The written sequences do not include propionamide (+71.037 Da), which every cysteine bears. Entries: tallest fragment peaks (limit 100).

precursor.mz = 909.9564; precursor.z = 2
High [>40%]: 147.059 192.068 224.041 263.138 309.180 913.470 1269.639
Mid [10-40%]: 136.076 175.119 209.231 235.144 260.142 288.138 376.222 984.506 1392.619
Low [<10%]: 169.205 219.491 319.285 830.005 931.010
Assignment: YVLCPSTAPGPTLSADR (0.90)
Share of listed intensity explained: 56% | Bonds covered: 6 of 16 | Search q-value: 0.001 | Species: Mus musculus | Stretches of unproven order: Y1-V2, P5-T7, P9-D16
Labelled peaks: 1269.639 -> y13, 913.470 -> y9, 263.138 -> b2, 235.144 -> a2, 376.222 -> b3, 288.138 -> int LC, 136.076 -> immonium Y, 984.506 -> y10, 260.142 -> int LC-28, 175.119 -> y1

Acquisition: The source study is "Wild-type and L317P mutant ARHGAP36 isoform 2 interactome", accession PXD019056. Organism: Mus musculus. Sample conditions: strain: NIH-3T3; material: fibroblast cells; treatment: retroviral transduction of ARHGAP36-LAP; time: 24 hours after transduction; medium: DMEM with 10% calf serum; extract: LAP tandem affinity purification (anti-GFP and S-protein beads), on-bead digest. Proteins were digested with trypsin.